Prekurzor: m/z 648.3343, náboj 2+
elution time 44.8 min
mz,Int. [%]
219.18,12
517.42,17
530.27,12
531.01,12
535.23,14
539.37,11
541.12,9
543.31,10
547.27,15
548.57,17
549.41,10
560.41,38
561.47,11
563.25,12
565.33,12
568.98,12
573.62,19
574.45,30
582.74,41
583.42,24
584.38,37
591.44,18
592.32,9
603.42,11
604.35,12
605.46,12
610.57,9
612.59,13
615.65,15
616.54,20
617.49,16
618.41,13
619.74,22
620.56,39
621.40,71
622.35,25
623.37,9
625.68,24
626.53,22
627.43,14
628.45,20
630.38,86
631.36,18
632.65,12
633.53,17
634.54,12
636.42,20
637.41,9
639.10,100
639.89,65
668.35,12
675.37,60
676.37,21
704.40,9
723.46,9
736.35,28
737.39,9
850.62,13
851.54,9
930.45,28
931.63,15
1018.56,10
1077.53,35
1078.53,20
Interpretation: KVANFDPGTFSL (prob. 70%); else something unlisted (prob. 30%)
Precursor neutral mass: 1294.654 Da
Identified fragments: y2 219.18 | b5-NH3 543.31 | b5 560.41 | b5 isotope 561.47 | b11++ 582.74 | y6 621.40 | y6 isotope 622.35 | parent-H2O++ 639.10 | b6 675.37 | b6 isotope 676.37 | y7 736.35 | y7 isotope 737.39 | b9 930.45 | b9 isotope 931.63 | b10 1077.53 | b10 isotope 1078.53

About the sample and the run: Sample conditions: run type: standard; material: synthetic tryptic peptide pool. Instrument: Orbitrap Fusion ETD; fragmentation: CID. Fragment masses are of low resolution, good to about 0.5 m/z. Origin: chemical peptide synthesis.